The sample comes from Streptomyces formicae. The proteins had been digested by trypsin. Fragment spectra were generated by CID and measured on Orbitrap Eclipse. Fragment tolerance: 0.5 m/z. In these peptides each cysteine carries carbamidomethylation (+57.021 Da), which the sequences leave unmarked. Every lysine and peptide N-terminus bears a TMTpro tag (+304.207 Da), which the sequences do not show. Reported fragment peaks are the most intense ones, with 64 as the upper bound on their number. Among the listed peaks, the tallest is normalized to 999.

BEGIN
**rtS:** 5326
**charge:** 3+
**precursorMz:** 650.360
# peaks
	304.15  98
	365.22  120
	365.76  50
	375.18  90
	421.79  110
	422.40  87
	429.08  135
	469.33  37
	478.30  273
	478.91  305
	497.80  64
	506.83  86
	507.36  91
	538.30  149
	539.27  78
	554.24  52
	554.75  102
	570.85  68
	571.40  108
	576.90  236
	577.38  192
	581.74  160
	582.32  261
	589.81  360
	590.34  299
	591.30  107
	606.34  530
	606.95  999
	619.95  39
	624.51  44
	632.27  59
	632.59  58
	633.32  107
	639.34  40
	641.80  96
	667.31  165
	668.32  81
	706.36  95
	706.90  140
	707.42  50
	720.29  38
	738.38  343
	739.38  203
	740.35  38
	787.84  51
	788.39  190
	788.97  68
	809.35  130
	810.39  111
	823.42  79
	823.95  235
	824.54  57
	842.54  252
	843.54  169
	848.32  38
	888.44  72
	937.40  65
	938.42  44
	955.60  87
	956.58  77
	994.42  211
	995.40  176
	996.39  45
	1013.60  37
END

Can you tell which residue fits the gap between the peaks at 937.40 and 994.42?
Gap: 57.02 | Match: glycine (G) | Residue mass: 57.02

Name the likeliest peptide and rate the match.
LVDPLLGQAAEYAER, probability 0.99

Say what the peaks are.
304.15 y2, 375.18 y3, 469.33 y8^2+, 506.83 b7^2+, 538.30 y4, 554.75 y10^2+, 570.85 b8^2+, 606.34 b9^2+, 632.27 b3, 641.80 b10^2+, 667.31 y5, 668.32 y5 isotope, 706.90 b11^2+, 720.29 y6-H2O, 738.38 y6, 739.38 y6 isotope, 809.35 y7, 823.95 b13^2+, 842.54 b5, 843.54 b5 isotope, 937.40 y8, 938.42 y8 isotope, 955.60 b6, 994.42 y9

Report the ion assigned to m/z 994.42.
Ion: y9. m/z: 994.42. Corresponds to the last 9 residues (GQAAEYAER), charge 1+.

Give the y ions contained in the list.
y2, y3, y4, y5, y6, y7, y8, y9 and y10.

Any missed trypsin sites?
None were missed.

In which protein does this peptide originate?
Arsenical pump-driving ATPase (KY5_4333c, A0A291QCC1), residues 266 to 280.